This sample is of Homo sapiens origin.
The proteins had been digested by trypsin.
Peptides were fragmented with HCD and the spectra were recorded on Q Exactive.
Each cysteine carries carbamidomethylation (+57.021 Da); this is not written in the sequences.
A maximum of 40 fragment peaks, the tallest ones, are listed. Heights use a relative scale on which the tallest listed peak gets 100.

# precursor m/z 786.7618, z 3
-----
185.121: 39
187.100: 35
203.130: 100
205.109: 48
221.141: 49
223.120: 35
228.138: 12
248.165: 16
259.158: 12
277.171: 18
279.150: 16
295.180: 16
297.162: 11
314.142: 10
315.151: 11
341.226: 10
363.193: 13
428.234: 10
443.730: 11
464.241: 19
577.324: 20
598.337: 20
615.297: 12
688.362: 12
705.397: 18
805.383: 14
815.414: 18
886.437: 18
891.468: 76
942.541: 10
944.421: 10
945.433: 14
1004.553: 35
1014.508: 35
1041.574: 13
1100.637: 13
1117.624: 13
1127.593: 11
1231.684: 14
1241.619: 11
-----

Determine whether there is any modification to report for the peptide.
Modifications to report: none.

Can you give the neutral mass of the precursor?
Using (m/z − 1.00728) × 3, the mass is 2357.264 Da.

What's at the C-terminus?
That is lysine (K).

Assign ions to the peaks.
  248.17 y2
  314.14 b3
  363.19 y3
  428.23 IWQ internal
  464.24 y4
  577.32 y5
  615.30 b6
  688.36 y6-NH3
  705.40 y6
  815.41 b8
  886.44 b9
  891.47 y7
  1004.55 y8
  1014.51 b10
  1117.62 y9
  1127.59 b11
  1231.68 y10
  1241.62 b12

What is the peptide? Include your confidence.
{"SPEPGFSLAQLNLIWQLTDTK": "almost certain"}

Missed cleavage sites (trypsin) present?
No missed sites.

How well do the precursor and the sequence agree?
From the calculated m/z, 786.7495, an error of +15.6 ppm follows.

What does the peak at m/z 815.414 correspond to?
At m/z 815.414: b8, corresponding to the first 8 residues (SPEPGFSL), charge 1+.